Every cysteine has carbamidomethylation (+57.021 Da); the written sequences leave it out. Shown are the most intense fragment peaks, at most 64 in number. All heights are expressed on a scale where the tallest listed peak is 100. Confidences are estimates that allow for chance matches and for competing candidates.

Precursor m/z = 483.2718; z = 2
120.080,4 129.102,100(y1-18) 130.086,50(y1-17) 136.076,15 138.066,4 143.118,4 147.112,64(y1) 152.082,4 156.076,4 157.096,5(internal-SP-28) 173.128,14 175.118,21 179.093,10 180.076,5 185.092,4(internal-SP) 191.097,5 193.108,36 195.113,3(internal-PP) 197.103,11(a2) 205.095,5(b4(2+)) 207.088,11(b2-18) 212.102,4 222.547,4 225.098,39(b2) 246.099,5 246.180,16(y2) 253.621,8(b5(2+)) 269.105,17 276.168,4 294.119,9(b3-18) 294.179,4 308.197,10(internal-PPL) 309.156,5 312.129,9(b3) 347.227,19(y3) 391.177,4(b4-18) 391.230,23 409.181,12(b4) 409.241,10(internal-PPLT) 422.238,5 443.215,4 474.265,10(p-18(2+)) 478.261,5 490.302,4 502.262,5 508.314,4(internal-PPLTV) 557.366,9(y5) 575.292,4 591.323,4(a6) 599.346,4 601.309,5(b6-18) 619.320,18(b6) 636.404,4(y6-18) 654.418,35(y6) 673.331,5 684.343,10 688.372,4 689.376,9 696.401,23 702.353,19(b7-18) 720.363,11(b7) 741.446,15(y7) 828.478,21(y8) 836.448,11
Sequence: HSSPPLTVK, almost certain
Chemical formula: C43H72N12O13; Precursor mass error: -5.3 ppm; Matched intensity: 65%; Bonds covered: 8 of 8; Protein's organism: Mus musculus; Measured neutral mass: 964.529 Da; Residues whose order the peaks leave open: none

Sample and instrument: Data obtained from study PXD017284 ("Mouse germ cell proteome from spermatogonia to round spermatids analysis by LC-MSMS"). Biological source: Mus musculus. The sample: material: male germ cells; fraction: fraction 3. The proteins underwent trypsin digestion. Mass spectrometer Q Exactive HF, fragmentation HCD.